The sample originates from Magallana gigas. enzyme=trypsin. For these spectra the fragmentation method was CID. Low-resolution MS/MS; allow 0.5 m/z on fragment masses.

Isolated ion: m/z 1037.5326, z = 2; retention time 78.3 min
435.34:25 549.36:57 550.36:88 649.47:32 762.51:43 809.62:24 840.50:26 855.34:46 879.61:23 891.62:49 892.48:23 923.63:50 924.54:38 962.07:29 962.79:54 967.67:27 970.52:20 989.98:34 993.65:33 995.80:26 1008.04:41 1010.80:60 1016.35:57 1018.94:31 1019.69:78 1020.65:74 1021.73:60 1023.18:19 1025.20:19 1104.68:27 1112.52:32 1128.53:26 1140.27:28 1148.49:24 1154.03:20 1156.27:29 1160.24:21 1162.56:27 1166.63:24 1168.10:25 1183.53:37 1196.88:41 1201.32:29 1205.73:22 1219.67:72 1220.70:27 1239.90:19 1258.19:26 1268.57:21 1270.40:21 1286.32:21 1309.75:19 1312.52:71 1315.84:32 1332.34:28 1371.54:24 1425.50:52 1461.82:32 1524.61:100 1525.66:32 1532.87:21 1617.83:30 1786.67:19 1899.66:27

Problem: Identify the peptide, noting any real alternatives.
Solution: NIWQAEIDAAAELVDFLR (prob. 99%)

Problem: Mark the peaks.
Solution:
435.34	y3
550.36	y4
649.47	y5
762.51	y6
855.34	b7
891.62	y7
892.48	y7 isotope
962.79	y8
970.52	b8
1104.68	y10
1112.52	b10
1166.63	b11-17
1183.53	b11
1219.67	y11
1220.70	y11 isotope
1312.52	b12
1425.50	b13
1461.82	y13
1524.61	b14
1525.66	b14 isotope
1532.87	y14
1786.67	b16

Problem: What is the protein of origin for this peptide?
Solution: Multifunctional fusion protein (CGI_10003285, K1RGD1), residues 159 to 176; the same sequence is also encoded elsewhere (other genes: 1).

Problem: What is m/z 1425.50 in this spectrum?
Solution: mz=1425.50; ion=b13; description=the first 13 residues (NIWQAEIDAAAEL), charge 1+

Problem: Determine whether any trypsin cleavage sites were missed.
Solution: The peptide contains none.